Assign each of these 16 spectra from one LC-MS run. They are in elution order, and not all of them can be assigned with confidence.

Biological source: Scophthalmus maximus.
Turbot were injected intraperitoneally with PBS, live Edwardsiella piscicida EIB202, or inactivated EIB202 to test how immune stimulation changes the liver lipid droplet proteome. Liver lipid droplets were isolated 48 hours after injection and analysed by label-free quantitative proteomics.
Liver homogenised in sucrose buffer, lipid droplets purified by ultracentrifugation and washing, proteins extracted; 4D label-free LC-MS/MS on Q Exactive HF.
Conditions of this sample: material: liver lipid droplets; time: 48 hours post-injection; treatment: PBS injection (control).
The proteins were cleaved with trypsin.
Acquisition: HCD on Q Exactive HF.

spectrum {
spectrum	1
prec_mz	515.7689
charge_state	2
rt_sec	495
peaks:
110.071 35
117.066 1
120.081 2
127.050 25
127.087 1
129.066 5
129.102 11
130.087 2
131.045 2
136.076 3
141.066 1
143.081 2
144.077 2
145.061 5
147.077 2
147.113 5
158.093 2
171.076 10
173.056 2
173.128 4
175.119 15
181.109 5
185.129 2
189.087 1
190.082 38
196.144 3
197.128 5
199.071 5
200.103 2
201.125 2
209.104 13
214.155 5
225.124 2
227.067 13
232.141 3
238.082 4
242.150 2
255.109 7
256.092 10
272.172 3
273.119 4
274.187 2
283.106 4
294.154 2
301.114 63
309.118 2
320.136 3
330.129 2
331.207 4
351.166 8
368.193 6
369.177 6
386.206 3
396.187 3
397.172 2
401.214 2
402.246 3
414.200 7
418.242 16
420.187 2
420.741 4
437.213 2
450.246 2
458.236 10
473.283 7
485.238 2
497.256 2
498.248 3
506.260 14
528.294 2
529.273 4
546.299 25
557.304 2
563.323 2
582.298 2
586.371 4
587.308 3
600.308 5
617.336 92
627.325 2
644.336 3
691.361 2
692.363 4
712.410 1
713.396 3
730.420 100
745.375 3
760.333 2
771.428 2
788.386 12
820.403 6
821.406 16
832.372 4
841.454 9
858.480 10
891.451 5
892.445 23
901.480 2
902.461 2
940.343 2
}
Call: QLGSSVPEGR with an M+1 precursor (very likely, 85%)
Elemental formula: C42H72N14O16
Monoisotopic mass: 1028.5251 Da
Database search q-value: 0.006
Observed mass: 1029.523 Da (M+1 peak)
Annotation: 175.12 y1, 232.14 y2, 458.24 y4, 557.30 y5, 644.34 y6, 788.39 y8, 901.48 y9, 242.15 b2, 386.21 b4, 158.09 y1-NH3, 225.12 b2-NH3, 368.19 b4-H2O, 369.18 b4-NH3, 214.16 a2, 506.26 prec-H2O 2+

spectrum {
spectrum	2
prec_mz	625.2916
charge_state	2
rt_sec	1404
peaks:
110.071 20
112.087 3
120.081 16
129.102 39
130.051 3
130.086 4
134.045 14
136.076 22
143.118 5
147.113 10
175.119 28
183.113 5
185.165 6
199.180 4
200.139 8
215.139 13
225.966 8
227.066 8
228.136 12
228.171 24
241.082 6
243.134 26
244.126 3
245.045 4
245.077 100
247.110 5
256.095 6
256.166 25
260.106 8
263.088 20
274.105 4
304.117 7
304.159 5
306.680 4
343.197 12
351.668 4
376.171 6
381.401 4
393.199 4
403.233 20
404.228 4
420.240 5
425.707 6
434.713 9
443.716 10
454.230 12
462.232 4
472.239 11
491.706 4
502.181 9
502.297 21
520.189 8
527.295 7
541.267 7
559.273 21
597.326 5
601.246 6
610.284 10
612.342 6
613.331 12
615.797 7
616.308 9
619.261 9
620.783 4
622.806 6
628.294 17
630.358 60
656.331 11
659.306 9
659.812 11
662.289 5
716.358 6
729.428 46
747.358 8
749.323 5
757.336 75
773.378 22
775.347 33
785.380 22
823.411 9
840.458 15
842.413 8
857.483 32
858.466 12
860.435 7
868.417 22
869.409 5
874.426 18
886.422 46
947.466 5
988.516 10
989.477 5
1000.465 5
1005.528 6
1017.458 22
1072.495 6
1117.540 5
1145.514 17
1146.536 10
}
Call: (cam)-VVSESSEVIED (likely, 75%)
Observed mass: 1248.569 Da
Annotation: 134.05 y1, 263.09 y2, 376.17 y3, 256.17 b2, 343.20 b3, 472.24 b4, 559.27 b5, 775.35 b7, 245.08 y2-H2O, 454.23 b4-H2O, 541.27 b5-H2O, 628.29 b6-H2O, 757.34 b7-H2O, 129.10 a1, 228.17 a2, 747.36 a7, 304.12 int. SES

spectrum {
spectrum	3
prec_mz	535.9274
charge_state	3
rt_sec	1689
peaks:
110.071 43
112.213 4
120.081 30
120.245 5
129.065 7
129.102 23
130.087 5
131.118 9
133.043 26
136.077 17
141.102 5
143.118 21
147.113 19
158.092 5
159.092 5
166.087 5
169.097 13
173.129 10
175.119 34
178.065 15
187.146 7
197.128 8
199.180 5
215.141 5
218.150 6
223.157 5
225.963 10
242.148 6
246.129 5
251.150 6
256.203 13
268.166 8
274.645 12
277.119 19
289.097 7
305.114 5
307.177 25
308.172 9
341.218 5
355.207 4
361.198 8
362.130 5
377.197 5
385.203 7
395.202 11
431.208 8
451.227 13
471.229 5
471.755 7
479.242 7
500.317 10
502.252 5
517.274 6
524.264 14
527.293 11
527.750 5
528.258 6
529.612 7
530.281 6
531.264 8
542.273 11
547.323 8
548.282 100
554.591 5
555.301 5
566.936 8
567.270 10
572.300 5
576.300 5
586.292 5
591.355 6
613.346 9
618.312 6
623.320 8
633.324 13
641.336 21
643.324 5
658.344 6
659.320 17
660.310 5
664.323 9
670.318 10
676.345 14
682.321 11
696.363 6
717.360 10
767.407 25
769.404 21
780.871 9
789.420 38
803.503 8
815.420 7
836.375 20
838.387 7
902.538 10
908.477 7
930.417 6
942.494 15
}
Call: GLHSFVQC(cam)QPFER with an M+1 precursor (near certain, 99%)
Elemental formula: C71H105N21O20S
Monoisotopic mass: 1603.7565 Da
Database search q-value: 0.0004
Observed mass: 1604.760 Da (M+1 peak)
Annotation: 175.12 y1, 451.23 y3, 548.28 y4, 274.65 y4 2+, 676.35 y5, 836.38 y6, 308.17 b3, 395.20 b4, 542.27 b5, 641.34 b6, 769.40 b7, 385.20 b7 2+, 158.09 y1-NH3, 530.28 y4-H2O, 531.26 y4-NH3, 659.32 y5-NH3, 377.20 b4-H2O, 524.26 b5-H2O, 623.32 b6-H2O, 143.12 a2, 613.35 a6, 110.07 imm H, 120.08 imm F, 133.04 imm C(cam)

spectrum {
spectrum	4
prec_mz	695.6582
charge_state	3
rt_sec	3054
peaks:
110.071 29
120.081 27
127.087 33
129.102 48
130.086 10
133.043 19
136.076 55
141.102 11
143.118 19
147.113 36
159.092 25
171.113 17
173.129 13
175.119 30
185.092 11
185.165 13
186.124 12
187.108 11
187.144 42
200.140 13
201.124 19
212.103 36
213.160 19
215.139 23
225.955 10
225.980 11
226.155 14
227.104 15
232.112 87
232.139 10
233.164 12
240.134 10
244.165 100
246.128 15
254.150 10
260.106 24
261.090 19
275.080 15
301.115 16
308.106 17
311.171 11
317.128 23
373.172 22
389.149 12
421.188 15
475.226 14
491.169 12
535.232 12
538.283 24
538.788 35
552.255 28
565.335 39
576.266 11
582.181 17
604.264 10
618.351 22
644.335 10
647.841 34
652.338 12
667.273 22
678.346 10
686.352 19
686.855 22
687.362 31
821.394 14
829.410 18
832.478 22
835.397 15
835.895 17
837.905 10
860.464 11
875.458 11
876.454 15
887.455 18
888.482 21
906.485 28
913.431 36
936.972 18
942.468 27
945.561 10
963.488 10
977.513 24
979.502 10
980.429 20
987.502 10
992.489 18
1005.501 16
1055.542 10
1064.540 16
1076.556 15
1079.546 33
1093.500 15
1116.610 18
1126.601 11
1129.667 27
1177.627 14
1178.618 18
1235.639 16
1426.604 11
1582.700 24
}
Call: C(cam)VGVGEIDGAIYNADGIDPK + a sodium ion in place of a proton (+21.982 Da) (site open) (toss-up, 40%)
Observed mass: 2083.953 Da
Annotation: 147.11 y1, 244.17 y2, 644.34 y6, 829.41 y8, 835.40 y16 2+, 913.43 y18 2+, 260.11 b2, 317.13 b3, 980.43 b10, 1093.50 b11, 129.10 y1-H2O, 130.09 y1-NH3, 226.16 y2-H2O, 133.04 a1, 232.11 a2, 301.12 int. NAD, 136.08 imm Y, 835.90 y16 2+ 13C

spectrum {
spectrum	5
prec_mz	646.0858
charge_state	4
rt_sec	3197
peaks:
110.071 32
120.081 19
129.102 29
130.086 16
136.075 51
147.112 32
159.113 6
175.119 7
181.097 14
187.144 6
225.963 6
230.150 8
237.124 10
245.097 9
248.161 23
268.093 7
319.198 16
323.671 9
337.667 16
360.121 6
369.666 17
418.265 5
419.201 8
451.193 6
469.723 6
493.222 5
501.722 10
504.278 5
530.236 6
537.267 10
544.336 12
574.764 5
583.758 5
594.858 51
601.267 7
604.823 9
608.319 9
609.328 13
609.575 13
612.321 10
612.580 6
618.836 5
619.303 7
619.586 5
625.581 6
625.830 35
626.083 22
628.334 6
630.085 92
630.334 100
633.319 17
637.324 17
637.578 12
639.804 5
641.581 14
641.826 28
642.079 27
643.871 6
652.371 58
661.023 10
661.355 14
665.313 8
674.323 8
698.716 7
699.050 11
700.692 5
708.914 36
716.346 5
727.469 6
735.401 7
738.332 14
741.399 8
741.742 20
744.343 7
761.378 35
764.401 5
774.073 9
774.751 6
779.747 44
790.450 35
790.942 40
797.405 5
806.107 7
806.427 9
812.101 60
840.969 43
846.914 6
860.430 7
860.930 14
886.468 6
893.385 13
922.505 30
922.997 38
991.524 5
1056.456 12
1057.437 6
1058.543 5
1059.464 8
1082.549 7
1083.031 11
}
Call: M(ox)PN(deam)QLHYTYLDTFGRPVLVATK (very likely, 90%)
Elemental formula: C118H181N29O34S
Monoisotopic mass: 2580.3046 Da
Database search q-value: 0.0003
Observed mass: 2580.314 Da
Annotation: 147.11 y1, 248.16 y2, 319.20 y3, 418.27 y4, 727.47 y7, 544.34 y10 2+, 594.86 y11 2+, 652.37 y12 2+, 708.91 y13 2+, 790.45 y14 2+, 840.97 y15 2+, 922.51 y16 2+, 661.02 y17 3+, 698.72 y18 3+, 741.40 y19 3+, 779.75 y20 3+, 812.10 y21 3+, 609.33 y21 4+, 245.10 b2, 360.12 b3, 601.27 b5, 738.33 b6, 369.67 b6 2+, 451.19 b7 2+, 501.72 b8 2+, 639.80 b10 2+, 1082.55 b18 2+, 129.10 y1-H2O, 130.09 y1-NH3, 230.15 y2-H2O, 643.87 y12-NH3 2+, 181.10 b2-CH4SO, 537.27 b5-CH4SO, 674.32 b6-CH4SO, 630.09 prec-CH4SO 4+, 641.58 prec-H2O 4+, 641.83 prec-NH3 4+, 110.07 imm H, 120.08 imm F, 136.08 imm Y, 609.58 y21 4+ 13C, 630.33 prec-CH4SO 4+ 13C, 642.08 prec-NH3 4+ 13C, 661.36 y17 3+ 13C, 699.05 y18 3+ 13C

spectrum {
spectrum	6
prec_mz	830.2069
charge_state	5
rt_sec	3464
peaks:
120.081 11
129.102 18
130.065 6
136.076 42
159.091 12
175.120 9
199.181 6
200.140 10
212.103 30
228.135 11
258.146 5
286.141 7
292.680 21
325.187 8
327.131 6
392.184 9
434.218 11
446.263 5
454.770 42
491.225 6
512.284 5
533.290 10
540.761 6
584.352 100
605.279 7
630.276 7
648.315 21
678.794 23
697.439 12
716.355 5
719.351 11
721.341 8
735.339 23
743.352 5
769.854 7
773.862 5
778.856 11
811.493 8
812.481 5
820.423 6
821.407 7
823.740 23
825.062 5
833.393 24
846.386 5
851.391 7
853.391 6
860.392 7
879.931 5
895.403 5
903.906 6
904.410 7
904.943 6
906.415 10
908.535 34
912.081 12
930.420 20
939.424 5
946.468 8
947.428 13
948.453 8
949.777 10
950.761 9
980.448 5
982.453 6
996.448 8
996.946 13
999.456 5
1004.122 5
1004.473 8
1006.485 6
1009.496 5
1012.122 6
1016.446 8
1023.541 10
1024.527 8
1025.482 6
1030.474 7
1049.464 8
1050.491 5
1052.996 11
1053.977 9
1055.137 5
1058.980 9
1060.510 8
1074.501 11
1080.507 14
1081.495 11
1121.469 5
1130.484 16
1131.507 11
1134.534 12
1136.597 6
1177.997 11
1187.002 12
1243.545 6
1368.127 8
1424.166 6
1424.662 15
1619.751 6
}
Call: KQHNTEDQVEM(ox)ISYSANLGFSHSNIYLDPNLPNVVR with an M+1 precursor (very likely, 95%)
Elemental formula: C180H277N51O60S
Monoisotopic mass: 4144.9913 Da
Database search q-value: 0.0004
Observed mass: 4145.998 Da (M+1 peak)
Annotation: 175.12 y1, 584.35 y5, 292.68 y5 2+, 697.44 y6, 811.49 y7, 908.54 y8, 454.77 y8 2+, 512.28 y9 2+, 853.39 b7, 491.23 b8 2+, 1080.51 b9, 540.76 b9 2+, 605.28 b10 2+, 678.79 b11 2+, 735.34 b12 2+, 778.86 b13 2+, 860.39 b14 2+, 903.91 b15 2+, 939.42 b16 2+, 996.45 b17 2+, 1053.00 b18 2+, 1081.50 b19 2+, 721.34 b19 3+, 912.08 b24 3+, 1424.17 b25 2+, 949.78 b25 3+, 1004.12 b26 3+, 1619.75 b28 2+, 446.26 y8-NH3 2+, 120.08 b2-H2O 2+, 769.85 b13-H2O 2+, 851.39 b14-H2O 2+, 895.40 b15-NH3 2+, 930.42 b16-H2O 2+, 200.14 int. QV-CO, 212.10 int. PN, 228.14 int. QV, 325.19 int. PNL, 327.13 int. DPN, 392.18 int. YLD, 136.08 imm Y, 904.41 b15 2+ 13C, 996.95 b17 2+ 13C, 1424.66 b25 2+ 13C

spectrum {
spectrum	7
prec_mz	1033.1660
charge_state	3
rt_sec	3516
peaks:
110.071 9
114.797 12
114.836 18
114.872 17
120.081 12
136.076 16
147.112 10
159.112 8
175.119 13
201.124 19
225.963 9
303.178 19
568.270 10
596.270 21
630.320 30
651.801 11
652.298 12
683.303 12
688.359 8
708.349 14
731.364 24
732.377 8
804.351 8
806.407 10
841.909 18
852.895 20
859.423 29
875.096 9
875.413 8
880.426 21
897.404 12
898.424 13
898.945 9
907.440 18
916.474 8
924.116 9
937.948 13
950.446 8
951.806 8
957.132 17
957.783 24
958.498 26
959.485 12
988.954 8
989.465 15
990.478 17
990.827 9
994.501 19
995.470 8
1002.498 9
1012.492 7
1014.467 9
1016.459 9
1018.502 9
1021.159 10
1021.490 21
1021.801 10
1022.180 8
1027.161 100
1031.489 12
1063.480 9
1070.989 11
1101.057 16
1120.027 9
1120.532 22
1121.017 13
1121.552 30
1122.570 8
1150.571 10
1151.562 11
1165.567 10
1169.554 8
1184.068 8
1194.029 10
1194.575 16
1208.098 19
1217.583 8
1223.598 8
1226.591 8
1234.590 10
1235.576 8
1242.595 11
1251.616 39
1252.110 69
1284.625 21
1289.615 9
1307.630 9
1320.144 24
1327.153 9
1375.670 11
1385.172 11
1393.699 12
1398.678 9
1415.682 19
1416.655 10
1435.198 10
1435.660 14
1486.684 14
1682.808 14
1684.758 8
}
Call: no peptide assigned
Observed mass: 3096.476 Da

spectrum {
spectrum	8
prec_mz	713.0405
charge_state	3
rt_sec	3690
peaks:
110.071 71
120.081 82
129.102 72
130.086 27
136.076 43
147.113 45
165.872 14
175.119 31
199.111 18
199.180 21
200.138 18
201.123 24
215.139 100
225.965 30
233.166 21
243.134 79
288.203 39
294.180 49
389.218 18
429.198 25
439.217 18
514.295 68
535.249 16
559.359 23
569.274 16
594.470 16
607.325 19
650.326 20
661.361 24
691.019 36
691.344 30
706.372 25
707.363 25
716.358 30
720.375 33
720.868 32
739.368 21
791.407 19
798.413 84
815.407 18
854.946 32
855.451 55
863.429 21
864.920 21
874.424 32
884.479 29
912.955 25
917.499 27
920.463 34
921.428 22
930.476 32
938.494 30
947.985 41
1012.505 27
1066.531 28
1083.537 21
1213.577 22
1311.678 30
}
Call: LEADLGVQVEEVH(cam)FPELR (toss-up, 40%)
Observed mass: 2136.100 Da
Annotation: 175.12 y1, 288.20 y2, 514.30 y4, 661.36 y5, 855.45 y6, 1083.54 y8, 1311.68 y10, 720.38 y11 2+, 798.41 y13 2+, 854.95 y14 2+, 947.99 y16 2+, 1012.51 y17 2+, 243.13 b2, 429.20 b4, 1066.53 y8-NH3, 215.14 a2, 707.36 prec-NH3 3+, 110.07 imm H, 120.08 imm F

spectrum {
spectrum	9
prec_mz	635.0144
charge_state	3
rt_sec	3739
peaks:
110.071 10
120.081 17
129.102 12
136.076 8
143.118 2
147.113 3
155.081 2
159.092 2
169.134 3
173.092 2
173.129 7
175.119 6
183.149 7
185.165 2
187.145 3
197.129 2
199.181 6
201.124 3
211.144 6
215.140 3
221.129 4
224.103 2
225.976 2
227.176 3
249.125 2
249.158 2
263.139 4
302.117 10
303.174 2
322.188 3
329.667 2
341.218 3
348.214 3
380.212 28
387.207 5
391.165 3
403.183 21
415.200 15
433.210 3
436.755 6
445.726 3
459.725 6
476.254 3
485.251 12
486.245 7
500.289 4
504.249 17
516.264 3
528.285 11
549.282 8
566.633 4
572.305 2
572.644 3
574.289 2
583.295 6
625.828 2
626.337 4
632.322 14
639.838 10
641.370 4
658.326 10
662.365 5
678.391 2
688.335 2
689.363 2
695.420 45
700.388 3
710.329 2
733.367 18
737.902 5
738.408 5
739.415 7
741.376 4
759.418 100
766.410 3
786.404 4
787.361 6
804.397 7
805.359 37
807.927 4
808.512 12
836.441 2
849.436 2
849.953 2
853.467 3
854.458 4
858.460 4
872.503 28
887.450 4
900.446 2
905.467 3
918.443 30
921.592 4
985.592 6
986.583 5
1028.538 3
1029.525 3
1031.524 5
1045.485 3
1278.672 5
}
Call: ITMAAPGM(diox)IILPIVM(ox)QR (likely, 70%); or ITM(diox)AAPGMIILPIVM(ox)QR (long shot, 20%)
The doubt is over which residue is modified.
Observed mass: 1902.021 Da
Annotation (best match): 175.12 y1, 303.17 y2, 549.28 y4, 662.37 y5, 759.42 y6, 380.21 y6 2+, 872.50 y7, 436.76 y7 2+, 985.59 y8, 215.14 b2, 805.36 b8, 918.44 b9, 1031.52 b10, 695.42 y6-CH4SO, 348.21 y6-CH4SO 2+, 921.59 y8-CH4SO, 836.44 y15-NH3 2+, 197.13 b2-H2O, 187.15 a2

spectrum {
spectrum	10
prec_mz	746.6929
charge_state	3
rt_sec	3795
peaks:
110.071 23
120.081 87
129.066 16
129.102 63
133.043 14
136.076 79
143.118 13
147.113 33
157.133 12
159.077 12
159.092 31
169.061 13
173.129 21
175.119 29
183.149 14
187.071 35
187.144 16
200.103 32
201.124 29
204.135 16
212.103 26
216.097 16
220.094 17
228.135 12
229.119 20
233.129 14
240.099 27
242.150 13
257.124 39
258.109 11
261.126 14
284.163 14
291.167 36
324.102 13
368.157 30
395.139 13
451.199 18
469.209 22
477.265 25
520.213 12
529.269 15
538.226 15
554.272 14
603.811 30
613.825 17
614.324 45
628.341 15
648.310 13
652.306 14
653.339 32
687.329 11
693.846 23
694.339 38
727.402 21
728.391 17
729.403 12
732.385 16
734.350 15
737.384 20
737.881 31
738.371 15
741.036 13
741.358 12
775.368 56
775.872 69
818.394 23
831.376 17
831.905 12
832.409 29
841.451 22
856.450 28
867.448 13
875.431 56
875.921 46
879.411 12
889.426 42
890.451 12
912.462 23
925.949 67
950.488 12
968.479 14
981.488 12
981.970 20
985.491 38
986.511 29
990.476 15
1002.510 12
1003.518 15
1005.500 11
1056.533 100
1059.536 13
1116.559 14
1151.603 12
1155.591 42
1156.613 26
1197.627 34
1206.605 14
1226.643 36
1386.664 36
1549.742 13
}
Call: EGAQTSIYC(cam)AVAEELHSVSGK with an M+2 precursor (near certain, 99%)
Elemental formula: C94H150N26O35S
Monoisotopic mass: 2235.0478 Da
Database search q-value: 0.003
Observed mass: 2237.057 Da (M+2 peak)
Annotation: 147.11 y1, 204.14 y2, 291.17 y3, 477.27 y5, 614.32 y6, 727.40 y7, 856.45 y8, 985.49 y9, 1056.53 y10, 1155.59 y11, 1226.64 y12, 613.83 y12 2+, 1386.66 y13, 693.85 y13 2+, 1549.74 y14, 775.37 y14 2+, 831.91 y15 2+, 875.43 y16 2+, 925.95 y17 2+, 187.07 b2, 258.11 b3, 687.33 b7, 129.10 y1-H2O, 968.48 y9-NH3, 169.06 b2-H2O, 240.10 b3-H2O, 368.16 b4-H2O, 469.21 b5-H2O, 159.08 a2, 242.15 int. AVA, 257.12 int. GAQ, 395.14 int. YC(cam)A, 110.07 imm H, 133.04 imm C(cam), 136.08 imm Y, 775.87 y14 2+ 13C, 832.41 y15 2+ 13C

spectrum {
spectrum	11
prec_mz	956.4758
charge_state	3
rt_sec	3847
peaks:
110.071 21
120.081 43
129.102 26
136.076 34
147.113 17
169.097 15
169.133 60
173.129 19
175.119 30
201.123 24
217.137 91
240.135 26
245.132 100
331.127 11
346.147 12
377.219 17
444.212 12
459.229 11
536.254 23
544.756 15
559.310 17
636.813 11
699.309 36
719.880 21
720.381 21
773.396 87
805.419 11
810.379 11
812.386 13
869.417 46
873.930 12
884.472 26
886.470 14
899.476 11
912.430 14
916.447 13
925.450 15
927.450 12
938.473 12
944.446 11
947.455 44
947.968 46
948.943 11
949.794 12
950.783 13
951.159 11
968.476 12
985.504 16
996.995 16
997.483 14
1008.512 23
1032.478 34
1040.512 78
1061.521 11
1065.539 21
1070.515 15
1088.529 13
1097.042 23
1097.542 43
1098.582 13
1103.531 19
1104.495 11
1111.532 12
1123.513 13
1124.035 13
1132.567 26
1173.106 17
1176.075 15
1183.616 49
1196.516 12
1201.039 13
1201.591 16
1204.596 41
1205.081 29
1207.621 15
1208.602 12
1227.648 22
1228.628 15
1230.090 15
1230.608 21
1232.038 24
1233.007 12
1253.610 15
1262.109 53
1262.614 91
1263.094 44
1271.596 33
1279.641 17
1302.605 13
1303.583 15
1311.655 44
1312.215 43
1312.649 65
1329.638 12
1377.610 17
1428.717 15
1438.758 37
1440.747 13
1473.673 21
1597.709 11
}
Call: LMVDGSAISVFQC(cam)M(ox)KPAEIPWGSAGAK with an M+1 precursor (near certain, 99%)
Elemental formula: C126H200N32O38S3
Monoisotopic mass: 2865.3863 Da
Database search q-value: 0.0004
Observed mass: 2866.406 Da (M+1 peak)
Annotation: 147.11 y1, 773.40 y8, 886.47 y9, 1183.62 y12, 873.93 y16 2+, 947.46 y17 2+, 997.00 y18 2+, 1040.51 y19 2+, 1097.04 y20 2+, 1132.57 y21 2+, 1176.08 y22 2+, 1204.60 y23 2+, 1262.11 y24 2+, 1311.66 y25 2+, 245.13 b2, 459.23 b4, 129.10 y1-H2O, 201.12 y2-NH3, 1440.75 y14-H2O, 1008.51 y19-CH4SO 2+, 1088.53 y20-NH3 2+, 1124.04 y21-NH3 2+, 1253.61 y24-NH3 2+, 1279.64 y25-CH4SO 2+, 1230.61 b12-H2O, 1208.60 b22-H2O 2+, 217.14 a2, 331.13 int. DGSA, 346.15 int. MVD, 120.08 imm F, 1097.54 y20 2+ 13C, 1262.61 y24 2+ 13C

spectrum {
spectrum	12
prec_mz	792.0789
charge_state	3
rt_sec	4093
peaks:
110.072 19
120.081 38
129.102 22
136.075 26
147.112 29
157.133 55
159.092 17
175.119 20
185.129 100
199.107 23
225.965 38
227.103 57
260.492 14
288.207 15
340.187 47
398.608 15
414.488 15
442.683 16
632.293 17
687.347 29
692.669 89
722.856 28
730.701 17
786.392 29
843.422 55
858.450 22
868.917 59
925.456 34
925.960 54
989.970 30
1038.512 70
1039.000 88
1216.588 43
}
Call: ALLPEIYELDGSTHDTAWTLK with an M+1 precursor (very likely, 90%)
Elemental formula: C108H165N25O35
Monoisotopic mass: 2372.1900 Da
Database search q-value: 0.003
Observed mass: 2373.215 Da (M+1 peak)
Annotation: 147.11 y1, 1216.59 y11, 722.86 y13 2+, 868.92 y15 2+, 925.46 y16 2+, 989.97 y17 2+, 1038.51 y18 2+, 692.67 y18 3+, 185.13 b2, 129.10 y1-H2O, 157.13 a2, 199.11 int. PE-CO, 227.10 int. PE, 340.19 int. LPE, 632.29 int. PEIYE, 110.07 imm H, 136.08 imm Y, 159.09 imm W, 925.96 y16 2+ 13C

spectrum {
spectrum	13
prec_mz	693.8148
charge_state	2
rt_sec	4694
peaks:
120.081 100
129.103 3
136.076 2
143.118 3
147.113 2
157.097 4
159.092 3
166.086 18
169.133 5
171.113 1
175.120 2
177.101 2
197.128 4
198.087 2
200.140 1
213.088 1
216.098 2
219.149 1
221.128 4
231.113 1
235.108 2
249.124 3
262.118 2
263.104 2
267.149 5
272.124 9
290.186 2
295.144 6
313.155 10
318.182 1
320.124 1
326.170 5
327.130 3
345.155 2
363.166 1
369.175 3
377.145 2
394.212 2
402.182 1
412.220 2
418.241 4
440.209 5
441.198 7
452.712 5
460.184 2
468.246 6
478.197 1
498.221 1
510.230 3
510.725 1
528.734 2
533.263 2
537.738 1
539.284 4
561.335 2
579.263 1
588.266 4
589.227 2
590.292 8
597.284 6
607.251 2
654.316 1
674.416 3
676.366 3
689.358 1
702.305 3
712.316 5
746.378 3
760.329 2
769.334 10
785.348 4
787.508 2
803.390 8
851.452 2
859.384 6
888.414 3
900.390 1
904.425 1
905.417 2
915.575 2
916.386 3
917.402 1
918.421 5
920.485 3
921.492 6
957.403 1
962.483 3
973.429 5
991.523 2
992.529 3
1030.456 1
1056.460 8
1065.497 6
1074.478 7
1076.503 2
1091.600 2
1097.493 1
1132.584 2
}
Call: VGDPVEDFNTFF (near certain, 99%)
Elemental formula: C65H87N13O21
Monoisotopic mass: 1385.6139 Da
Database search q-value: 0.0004
Observed mass: 1385.615 Da
Annotation: 166.09 y1, 313.16 y2, 157.10 b2, 272.12 b3, 369.18 b4, 468.25 b5, 597.28 b6, 712.32 b7, 859.38 b8, 973.43 b9, 1074.48 b10, 295.14 y2-H2O, 510.23 y4-H2O, 1097.49 y9-H2O, 1056.46 b10-H2O, 129.10 a2, 169.13 int. PV-CO, 197.13 int. PV, 198.09 int. NT-H2O, 213.09 int. DP, 216.10 int. NT, 221.13 int. TF-CO, 231.11 int. TF-H2O, 235.11 int. DF-CO, 249.12 int. TF, 262.12 int. FN, 263.10 int. DF, 326.17 int. PVE, 345.16 int. FNT-H2O, 363.17 int. FNT, 377.15 int. DFN, 441.20 int. DPVE, 478.20 int. DFNT, 588.27 int. PVEDF, 702.31 int. PVEDFN, 120.08 imm F

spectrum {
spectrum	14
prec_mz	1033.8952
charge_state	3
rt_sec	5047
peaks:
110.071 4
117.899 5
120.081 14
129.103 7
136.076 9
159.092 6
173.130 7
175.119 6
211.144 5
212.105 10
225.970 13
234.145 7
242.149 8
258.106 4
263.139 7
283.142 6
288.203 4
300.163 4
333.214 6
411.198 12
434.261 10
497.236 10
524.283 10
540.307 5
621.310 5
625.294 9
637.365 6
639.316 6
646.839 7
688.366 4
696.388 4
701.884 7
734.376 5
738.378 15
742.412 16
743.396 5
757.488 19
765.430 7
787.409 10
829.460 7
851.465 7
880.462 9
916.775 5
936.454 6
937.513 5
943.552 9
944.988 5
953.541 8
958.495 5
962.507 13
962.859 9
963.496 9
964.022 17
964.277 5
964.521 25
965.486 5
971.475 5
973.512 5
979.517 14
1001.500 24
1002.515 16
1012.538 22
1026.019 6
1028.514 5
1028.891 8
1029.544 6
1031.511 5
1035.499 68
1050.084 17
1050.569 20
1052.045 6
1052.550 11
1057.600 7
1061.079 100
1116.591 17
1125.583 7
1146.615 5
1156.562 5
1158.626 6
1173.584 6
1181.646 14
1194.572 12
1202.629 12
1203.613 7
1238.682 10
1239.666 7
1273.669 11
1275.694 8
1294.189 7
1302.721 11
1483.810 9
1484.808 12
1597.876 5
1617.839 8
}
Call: unknown
Observed mass: 3098.664 Da

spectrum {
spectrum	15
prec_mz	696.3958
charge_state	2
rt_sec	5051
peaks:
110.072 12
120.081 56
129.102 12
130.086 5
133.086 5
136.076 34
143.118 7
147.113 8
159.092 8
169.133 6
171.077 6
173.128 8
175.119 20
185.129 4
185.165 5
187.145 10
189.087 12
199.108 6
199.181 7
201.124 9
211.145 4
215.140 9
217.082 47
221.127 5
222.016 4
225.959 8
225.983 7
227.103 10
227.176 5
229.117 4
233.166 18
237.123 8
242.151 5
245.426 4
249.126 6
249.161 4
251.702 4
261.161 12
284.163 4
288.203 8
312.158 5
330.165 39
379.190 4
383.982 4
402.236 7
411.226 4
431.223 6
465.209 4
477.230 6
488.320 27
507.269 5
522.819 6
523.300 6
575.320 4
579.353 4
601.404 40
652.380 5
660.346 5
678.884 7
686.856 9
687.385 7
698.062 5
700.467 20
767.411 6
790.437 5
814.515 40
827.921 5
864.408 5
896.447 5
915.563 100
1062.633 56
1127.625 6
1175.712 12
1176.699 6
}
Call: TDLFTNVLSILR (near certain, 99%)
Elemental formula: C63H106N16O19
Monoisotopic mass: 1390.7820 Da
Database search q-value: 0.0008
Observed mass: 1390.777 Da
Annotation: 175.12 y1, 288.20 y2, 488.32 y4, 601.40 y5, 700.47 y6, 814.52 y7, 915.56 y8, 1062.63 y9, 1175.71 y10, 217.08 b2, 330.17 b3, 477.23 b4, 522.82 y9-H2O 2+, 523.30 y9-NH3 2+, 579.35 y10-H2O 2+, 312.16 b3-H2O, 189.09 a2, 173.13 int. LS-CO, 199.18 int. IL-CO, 201.12 int. LS, 221.13 int. FT-CO, 227.18 int. IL, 229.12 int. DL, 233.17 int. LF-CO, 249.13 int. FT, 261.16 int. LF, 120.08 imm F

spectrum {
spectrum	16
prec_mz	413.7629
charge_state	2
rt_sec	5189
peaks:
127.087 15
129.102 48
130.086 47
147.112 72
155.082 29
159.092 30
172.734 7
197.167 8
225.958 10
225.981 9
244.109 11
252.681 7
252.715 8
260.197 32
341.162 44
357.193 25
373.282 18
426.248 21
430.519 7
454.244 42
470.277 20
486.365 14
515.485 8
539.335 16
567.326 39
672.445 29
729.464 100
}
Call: PGWILLK (near certain, 99%)
Elemental formula: C42H67N9O8
Monoisotopic mass: 825.5113 Da
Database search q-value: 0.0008
Observed mass: 825.511 Da
Annotation: 147.11 y1, 260.20 y2, 373.28 y3, 486.37 y4, 672.45 y5, 729.46 y6, 155.08 b2, 341.16 b3, 454.24 b4, 567.33 b5, 129.10 y1-H2O, 130.09 y1-NH3, 127.09 a2, 426.25 a4, 539.34 a5, 244.11 int. GW, 357.19 int. GWI, 470.28 int. GWIL, 159.09 imm W